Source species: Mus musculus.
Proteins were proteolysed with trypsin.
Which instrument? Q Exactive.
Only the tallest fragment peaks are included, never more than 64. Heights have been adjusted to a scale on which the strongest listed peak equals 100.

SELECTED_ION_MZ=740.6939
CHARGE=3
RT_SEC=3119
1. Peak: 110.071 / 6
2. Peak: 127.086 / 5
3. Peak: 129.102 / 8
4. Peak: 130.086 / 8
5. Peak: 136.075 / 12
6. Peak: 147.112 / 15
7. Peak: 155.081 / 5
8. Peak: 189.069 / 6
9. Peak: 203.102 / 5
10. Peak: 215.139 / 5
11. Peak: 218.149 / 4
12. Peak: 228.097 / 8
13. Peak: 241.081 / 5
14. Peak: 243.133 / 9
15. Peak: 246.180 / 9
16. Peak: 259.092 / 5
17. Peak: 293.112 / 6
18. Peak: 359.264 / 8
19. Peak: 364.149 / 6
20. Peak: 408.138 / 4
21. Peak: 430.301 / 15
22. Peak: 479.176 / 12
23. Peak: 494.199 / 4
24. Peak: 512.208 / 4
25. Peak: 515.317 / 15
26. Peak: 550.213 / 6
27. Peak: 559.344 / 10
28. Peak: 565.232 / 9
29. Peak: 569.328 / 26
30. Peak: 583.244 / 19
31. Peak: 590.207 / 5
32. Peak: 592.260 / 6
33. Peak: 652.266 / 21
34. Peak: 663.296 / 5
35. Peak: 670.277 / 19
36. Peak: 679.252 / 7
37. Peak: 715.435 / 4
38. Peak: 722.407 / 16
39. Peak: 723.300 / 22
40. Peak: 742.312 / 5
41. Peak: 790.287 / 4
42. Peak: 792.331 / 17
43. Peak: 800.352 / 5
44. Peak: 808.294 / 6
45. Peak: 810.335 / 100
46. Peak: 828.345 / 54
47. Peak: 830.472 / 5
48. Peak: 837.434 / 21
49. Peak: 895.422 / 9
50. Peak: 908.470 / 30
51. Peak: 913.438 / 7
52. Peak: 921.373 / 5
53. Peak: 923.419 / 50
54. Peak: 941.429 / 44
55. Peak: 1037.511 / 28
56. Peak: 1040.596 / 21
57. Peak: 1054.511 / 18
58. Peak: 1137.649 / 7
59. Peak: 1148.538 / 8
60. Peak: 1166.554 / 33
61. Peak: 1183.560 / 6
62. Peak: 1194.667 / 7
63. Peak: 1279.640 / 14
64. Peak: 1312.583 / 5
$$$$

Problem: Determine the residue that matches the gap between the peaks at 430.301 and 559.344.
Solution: Delta = 129.043; match: glutamate (E) (residue mass 129.043).

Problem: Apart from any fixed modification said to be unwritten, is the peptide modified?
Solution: The answer is no.

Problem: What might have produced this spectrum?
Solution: HGETSASASLLEEADYEALVK (0.99)

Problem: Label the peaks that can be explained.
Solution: 147.112 -> y1, 246.180 -> y2, 359.264 -> y3, 430.301 -> y4, 559.344 -> y5, 722.407 -> y6, 837.434 -> y7, 908.470 -> y8, 1037.511 -> y9, 1166.554 -> y10, 1279.640 -> y11, 512.208 -> b5, 583.244 -> b6, 670.277 -> b7, 828.345 -> b9, 941.429 -> b10, 1054.511 -> b11, 1183.560 -> b12, 129.102 -> y1-18, 130.086 -> y1-17, 1148.538 -> y10-18, 494.199 -> b5-18, 565.232 -> b6-18, 652.266 -> b7-18, 723.300 -> b8-18, 810.335 -> b9-18, 923.419 -> b10-18, 800.352 -> a9, 913.438 -> a10, 215.139 -> internal LE-28, 241.081 -> internal EE-18, 243.133 -> internal LE, 259.092 -> internal EE, 293.112 -> internal YE, 364.149 -> internal YEA, 408.138 -> internal DYE, 479.176 -> internal EADY, 110.071 -> immonium H, 136.075 -> immonium Y
Apparently also in the isolation window: MGVGPPLDSIPTVAK (2+), giving 189.069 -> b2, 218.149 -> y2, 515.317 -> y5, 715.435 -> y7, 1040.596 -> y10, 1137.649 -> y11, 1194.667 -> y12